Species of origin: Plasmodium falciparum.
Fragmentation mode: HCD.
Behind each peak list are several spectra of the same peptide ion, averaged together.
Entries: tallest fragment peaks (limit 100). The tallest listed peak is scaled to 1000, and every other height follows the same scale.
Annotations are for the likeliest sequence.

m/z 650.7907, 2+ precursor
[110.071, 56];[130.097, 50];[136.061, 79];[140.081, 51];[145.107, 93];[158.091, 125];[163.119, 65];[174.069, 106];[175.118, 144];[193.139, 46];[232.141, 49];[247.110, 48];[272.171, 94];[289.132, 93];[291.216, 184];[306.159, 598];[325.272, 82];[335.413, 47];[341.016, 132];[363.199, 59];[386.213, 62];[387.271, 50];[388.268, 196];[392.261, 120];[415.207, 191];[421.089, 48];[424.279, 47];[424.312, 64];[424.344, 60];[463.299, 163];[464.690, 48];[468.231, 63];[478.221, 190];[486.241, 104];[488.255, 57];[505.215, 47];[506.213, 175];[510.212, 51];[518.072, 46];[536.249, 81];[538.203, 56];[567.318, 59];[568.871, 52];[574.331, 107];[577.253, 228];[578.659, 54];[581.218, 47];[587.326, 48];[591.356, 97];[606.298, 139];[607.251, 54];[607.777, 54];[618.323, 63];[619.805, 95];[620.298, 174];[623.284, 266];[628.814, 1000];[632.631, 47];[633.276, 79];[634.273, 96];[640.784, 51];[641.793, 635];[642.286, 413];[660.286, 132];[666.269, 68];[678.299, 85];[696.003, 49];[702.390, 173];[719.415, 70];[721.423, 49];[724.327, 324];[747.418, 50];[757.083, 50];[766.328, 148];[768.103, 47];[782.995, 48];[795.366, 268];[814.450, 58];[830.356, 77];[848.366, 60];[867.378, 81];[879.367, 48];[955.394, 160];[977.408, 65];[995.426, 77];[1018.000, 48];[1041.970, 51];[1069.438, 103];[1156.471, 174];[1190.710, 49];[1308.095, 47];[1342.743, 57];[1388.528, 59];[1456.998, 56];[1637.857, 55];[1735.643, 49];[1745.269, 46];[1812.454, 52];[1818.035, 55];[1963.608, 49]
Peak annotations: 175.118 y1 +R, 306.159 y2 +M, 536.249 y4 +TE, 623.284 y5 +S, 724.327 y6 +T, 795.366 y7 +A, 955.394 y8 +C[Carbamidomethyl], 1069.438 y9 +N, 232.141 b1 +[iTRAQ4plex]-S, 506.213 b3 +NC[Carbamidomethyl], 577.253 b4 +A, 678.299 b5 +T, 995.426 b8 +STE, 158.091 y1-NH3, 289.132 y2-NH3, 660.286 b5-H2O, 848.366 b7-H2O, 977.408 b8-H2O, 478.221 a3, 145.107 cleaved tag
Top candidate: [iTRAQ4plex]-SNC[Carbamidomethyl]ATSTEMR, probability 99%
Modifications: an iTRAQ 4-plex tag on the N-terminus and carbamidomethylation on C3 | Molecular formula: C46[13C]3H85N16[15N]O20S2 | Calculated mass: 1299.5669 Da | Cleavages seen: 8 of 9